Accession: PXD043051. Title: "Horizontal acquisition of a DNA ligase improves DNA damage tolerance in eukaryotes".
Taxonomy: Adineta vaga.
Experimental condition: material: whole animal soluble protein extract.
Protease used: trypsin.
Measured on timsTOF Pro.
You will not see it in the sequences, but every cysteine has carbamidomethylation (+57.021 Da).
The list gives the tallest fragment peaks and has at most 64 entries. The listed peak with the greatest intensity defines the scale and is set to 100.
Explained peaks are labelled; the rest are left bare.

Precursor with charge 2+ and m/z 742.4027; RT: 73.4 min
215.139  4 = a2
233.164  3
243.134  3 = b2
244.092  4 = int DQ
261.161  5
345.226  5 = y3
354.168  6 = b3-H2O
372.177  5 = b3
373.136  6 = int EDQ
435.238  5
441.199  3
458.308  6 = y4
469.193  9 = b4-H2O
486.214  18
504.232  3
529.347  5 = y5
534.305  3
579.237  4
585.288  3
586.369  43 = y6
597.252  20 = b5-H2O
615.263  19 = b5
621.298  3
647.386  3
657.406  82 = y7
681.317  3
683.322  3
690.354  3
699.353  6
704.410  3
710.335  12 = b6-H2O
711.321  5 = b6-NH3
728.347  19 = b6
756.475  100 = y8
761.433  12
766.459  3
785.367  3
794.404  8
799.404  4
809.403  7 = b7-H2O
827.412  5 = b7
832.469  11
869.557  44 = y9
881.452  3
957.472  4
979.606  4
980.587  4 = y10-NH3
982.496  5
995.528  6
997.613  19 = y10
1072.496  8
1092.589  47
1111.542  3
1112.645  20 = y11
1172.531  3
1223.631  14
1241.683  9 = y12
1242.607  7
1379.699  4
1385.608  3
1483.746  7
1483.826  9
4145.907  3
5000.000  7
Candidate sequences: {"ELEDQIVAGAIGLR": "probable, 90%"}
Elemental formula: C64H110N18O22 | Calculated monoisotopic mass: 1482.8042 Da | Precursor error: -9.0 ppm | Neutral mass: 1482.791 Da | Order not shown by the fragments: E1-L2, G12-R14